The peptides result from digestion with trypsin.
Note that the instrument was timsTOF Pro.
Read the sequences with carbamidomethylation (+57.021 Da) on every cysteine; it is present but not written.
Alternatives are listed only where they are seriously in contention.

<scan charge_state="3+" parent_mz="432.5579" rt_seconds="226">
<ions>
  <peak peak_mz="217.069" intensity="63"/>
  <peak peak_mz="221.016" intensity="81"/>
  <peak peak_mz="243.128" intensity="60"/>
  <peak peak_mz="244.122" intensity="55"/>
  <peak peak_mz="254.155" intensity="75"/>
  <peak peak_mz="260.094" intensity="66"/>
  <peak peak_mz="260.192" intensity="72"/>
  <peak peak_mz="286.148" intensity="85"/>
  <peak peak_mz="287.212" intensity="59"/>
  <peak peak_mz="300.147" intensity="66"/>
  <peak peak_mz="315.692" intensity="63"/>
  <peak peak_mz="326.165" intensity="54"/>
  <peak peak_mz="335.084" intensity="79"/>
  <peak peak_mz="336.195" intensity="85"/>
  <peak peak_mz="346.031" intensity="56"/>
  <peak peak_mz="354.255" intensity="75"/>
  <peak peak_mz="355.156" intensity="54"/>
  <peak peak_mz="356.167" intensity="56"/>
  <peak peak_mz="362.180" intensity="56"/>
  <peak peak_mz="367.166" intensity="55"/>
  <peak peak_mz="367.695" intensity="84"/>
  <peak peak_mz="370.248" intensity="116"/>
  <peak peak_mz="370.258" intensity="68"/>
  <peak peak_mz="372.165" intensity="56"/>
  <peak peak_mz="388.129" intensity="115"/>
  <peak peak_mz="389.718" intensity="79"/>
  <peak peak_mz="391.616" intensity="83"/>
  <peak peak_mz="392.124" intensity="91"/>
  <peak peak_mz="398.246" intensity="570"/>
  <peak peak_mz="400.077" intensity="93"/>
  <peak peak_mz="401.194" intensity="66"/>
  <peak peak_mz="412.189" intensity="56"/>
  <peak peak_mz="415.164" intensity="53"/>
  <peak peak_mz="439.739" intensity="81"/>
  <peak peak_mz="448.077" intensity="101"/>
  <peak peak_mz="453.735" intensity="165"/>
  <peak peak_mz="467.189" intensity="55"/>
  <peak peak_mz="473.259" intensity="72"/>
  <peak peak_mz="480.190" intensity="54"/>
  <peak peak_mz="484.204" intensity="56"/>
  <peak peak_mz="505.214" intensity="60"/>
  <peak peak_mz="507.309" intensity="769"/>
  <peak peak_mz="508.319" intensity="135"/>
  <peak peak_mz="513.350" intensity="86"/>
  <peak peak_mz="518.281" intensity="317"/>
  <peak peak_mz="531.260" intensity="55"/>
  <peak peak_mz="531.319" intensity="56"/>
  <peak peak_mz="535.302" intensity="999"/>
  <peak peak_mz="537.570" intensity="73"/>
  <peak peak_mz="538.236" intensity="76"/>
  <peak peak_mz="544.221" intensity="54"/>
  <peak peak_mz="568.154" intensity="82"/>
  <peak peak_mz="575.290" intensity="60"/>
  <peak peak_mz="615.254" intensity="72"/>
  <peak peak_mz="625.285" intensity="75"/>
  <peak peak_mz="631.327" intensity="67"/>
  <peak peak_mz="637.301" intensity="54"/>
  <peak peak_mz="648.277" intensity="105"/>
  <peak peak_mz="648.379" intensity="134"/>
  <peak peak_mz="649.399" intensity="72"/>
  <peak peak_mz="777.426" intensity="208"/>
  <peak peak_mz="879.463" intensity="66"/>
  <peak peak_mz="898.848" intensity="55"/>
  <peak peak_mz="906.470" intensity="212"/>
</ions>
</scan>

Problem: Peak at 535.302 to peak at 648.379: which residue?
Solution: The spacing comes out at 113.077. That corresponds to leucine or isoleucine (L/I), residue mass 113.084.

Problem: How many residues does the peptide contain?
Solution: A total of 10 residues.

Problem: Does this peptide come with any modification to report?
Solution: No, none to report.

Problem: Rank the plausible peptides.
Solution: RLQHLEEENK
Confidence in the match: firm

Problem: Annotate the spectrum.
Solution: y5 (648.277), b3 +RLQ (398.246), b4 +H (535.302), b5 +L (648.379), b6 +E (777.426), b7 +E (906.470), b7^2 (453.735), y2-NH3 (244.122), b4-NH3 (518.281), b5-H2O^2 (315.692), a3 (370.258), a4 (507.309), internal EEE (388.129)

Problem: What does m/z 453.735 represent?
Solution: The ion observed at m/z 453.735 is b7^2. It represents the first 7 residues (RLQHLEE), charge 2+.

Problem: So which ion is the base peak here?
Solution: m/z 535.302 is due to b4, that is, the first 4 residues (RLQH), charge 1+.